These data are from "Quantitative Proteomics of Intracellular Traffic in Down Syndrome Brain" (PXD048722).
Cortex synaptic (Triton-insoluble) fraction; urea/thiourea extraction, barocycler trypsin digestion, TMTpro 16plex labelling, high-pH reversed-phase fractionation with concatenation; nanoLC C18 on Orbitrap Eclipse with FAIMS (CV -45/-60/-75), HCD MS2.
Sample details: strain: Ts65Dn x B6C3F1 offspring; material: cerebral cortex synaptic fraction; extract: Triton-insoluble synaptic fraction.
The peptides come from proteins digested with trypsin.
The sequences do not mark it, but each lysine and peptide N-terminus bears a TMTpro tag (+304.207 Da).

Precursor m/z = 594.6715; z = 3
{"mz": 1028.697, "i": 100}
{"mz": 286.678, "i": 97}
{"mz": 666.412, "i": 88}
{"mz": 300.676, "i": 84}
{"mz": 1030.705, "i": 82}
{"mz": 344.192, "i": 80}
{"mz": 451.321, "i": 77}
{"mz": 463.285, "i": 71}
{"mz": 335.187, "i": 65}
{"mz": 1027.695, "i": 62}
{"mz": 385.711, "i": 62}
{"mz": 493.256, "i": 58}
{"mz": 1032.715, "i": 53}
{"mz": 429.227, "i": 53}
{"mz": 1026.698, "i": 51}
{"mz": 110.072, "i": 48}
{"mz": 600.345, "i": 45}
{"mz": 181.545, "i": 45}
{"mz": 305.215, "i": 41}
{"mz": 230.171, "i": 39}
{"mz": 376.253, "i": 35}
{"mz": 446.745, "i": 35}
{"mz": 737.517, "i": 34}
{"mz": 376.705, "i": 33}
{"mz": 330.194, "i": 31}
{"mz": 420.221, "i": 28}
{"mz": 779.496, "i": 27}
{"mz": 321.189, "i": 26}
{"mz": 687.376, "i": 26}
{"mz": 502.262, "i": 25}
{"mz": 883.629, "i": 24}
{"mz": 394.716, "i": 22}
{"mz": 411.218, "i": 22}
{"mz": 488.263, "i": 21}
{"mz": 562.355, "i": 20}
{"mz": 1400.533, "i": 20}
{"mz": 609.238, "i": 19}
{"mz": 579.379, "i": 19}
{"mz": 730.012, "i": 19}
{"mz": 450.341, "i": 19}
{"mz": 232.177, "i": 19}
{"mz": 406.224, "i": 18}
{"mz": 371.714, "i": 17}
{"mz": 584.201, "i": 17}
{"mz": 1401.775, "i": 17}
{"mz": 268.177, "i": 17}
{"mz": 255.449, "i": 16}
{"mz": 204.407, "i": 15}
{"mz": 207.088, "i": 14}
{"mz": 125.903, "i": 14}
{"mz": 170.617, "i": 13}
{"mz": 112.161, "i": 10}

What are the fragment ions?
110.072 Imm-H | 300.676 b3²⁺ | 305.215 whole tag | 335.187 b4-H2O²⁺ | 344.192 b4²⁺ | 376.253 b1 | 385.711 b5-H2O²⁺ | 394.716 b5²⁺ | 429.227 b6-H2O²⁺ | 451.321 y1 | 463.285 b2 | 493.256 b7-H2O²⁺ | 502.262 b7²⁺ | 562.355 y2-NH3 | 579.379 y2 | 600.345 b3 | 666.412 y3 | 687.376 b4 | 779.496 y4

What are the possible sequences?
ASHSTSQLSQK, very strong

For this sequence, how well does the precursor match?
Calculated m/z 594.6716 implies an error of -0.1 ppm.

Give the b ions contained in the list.
b1, b2, b3, b4, b5 and b7.